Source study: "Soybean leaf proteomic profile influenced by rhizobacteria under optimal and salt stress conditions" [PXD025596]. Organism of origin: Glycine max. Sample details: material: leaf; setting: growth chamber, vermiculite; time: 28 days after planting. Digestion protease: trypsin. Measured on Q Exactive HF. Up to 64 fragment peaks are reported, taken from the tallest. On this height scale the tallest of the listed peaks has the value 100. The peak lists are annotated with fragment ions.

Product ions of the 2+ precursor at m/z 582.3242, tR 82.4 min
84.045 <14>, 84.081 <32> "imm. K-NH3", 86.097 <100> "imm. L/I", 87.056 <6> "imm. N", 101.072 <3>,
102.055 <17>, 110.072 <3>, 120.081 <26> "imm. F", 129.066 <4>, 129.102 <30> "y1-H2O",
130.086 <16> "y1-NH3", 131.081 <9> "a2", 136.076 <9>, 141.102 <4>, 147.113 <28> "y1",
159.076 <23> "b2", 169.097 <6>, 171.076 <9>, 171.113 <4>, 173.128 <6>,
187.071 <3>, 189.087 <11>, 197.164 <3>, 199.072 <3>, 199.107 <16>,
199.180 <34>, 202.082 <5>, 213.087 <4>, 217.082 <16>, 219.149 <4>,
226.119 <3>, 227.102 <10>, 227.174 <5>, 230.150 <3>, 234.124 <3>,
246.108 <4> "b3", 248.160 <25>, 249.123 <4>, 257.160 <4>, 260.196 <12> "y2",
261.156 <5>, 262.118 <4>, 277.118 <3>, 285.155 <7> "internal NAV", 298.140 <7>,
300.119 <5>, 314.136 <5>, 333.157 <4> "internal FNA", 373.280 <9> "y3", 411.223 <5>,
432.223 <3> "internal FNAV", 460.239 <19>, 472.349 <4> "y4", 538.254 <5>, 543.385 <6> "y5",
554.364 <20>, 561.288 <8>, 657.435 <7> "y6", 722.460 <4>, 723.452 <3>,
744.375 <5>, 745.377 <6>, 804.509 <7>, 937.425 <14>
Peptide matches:
  TGSNFNAVILK (near certain, 99%)
Elemental formula: C52H86N14O16 | Calculated monoisotopic mass: 1162.6346 Da | Explained intensity: 47% | Cleavages seen: 8 of 10 | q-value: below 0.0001 | Stretches of unproven order: T1-G2, N4-F5
Probably mixed in: KQLALPAESELTPDTK, 3+, precursor 580.98. Ions: y2 248.160, b2 257.160, y4 460.239, b5 554.364, y5 561.288, b7 722.460